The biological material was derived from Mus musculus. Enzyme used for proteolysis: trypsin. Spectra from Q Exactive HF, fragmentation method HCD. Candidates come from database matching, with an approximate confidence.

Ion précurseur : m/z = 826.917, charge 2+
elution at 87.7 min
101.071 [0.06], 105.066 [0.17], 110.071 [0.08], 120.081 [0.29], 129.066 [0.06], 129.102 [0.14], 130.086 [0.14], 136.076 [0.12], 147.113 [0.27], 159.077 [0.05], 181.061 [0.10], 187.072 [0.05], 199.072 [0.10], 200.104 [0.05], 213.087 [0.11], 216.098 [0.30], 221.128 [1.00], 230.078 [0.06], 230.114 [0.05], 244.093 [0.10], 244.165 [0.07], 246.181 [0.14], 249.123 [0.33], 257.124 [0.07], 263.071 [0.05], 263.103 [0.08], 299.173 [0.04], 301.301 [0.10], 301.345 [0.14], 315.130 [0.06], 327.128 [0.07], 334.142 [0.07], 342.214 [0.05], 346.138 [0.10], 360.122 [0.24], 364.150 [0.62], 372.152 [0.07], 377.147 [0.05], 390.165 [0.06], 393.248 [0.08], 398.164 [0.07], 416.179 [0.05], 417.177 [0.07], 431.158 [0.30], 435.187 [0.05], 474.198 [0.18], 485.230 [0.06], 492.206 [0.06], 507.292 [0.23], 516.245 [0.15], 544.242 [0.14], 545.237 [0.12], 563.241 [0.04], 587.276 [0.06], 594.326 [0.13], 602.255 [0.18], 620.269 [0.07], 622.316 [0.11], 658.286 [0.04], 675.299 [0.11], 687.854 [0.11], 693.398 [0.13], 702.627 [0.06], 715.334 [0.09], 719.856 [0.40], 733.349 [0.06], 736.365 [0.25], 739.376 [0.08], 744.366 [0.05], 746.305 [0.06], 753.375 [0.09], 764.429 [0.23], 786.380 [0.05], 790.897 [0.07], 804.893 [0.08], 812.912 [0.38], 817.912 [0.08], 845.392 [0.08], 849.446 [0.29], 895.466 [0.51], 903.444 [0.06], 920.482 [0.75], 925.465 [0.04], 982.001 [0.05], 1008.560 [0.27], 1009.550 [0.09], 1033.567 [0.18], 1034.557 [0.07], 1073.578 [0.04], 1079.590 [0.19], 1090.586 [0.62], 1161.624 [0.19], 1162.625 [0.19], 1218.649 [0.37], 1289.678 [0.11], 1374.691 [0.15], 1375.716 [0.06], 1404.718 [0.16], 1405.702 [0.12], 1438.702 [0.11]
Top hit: TFDAGAGIALNDNFVK
Confidence in the match: high
Lower-ranked matches: none found
Modified residues: none
Formula: C74H113N19O24
Calculated monoisotopic mass: 1651.8206 Da
Matched intensity: 56%
Neutral mass: 1651.819 Da
Peak identities: 101.071 internal-AG-CO; 120.081 immonium F; 129.066 internal-AG; 129.102 y1-H2O; 130.086 y1-NH3; 147.113 y1; 159.077 internal-DA-CO; 187.072 internal-DA; 200.104 internal-AGA; 221.128 a2; 230.078 internal-ND; 244.093 internal-DAG; 246.181 y2; 249.123 b2; 257.124 internal-AGAG; 263.103 internal-FD; 299.173 internal-ALN; 315.130 internal-DAGA; 334.142 internal-FDA; 346.138 b3-H2O; 364.150 b3; 377.147 internal-DNF; 393.248 y3; 417.177 b4-H2O; 435.187 b4; 474.198 b5-H2O; 492.206 b5; 507.292 y4; 545.237 b6-H2O; 563.241 b6; 602.255 b7-H2O; 620.269 b7; 622.316 y5; 715.334 b8-H2O; 733.349 b8; 736.365 y6; 786.380 b9-H2O; 817.912 precursor-H2O++; 849.446 y7; 920.482 y8; 1033.567 y9; 1090.586 y10; 1161.624 y11; 1162.625 y11 M+1; 1218.649 y12; 1289.678 y13; 1404.718 y14